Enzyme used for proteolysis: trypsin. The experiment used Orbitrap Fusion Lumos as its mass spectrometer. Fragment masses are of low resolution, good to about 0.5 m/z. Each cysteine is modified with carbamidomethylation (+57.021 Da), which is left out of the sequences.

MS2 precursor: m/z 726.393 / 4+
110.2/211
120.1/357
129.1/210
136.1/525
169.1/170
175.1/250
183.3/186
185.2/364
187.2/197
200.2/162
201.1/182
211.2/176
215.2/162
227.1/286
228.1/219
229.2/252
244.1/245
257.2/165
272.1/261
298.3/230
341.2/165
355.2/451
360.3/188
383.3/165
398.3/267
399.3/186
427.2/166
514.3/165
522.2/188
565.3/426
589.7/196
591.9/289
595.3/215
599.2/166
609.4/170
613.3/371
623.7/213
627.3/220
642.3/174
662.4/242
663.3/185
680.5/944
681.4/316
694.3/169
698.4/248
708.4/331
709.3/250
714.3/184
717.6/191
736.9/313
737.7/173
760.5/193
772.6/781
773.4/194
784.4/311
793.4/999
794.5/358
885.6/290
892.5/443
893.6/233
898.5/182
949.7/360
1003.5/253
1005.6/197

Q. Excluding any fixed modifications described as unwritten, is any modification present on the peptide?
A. No, none to report.

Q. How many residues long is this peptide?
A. Length: 25 residues.

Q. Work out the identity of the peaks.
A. y1+ = 175.1 | y4+ = 565.3 | y6+ = 793.4 | y7+ = 892.5 | y8+ = 1005.6 | b3+ = 398.3 | b7+ = 784.4 | b13++ = 736.9 | b16++ = 885.6 | b17++ = 949.7 | y5-H2O+ = 662.4 | b12++ or y5+ = 680.5 | y13++ or b14++ = 772.6 | immonium H = 110.2 | immonium F = 120.1 | immonium Y = 136.1 | y6+ 13C = 794.5 | y7+ 13C = 893.6

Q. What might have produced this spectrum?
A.
- LFHSEAVPIDHLIAPEQLVIDNIYR (confidence 0.99)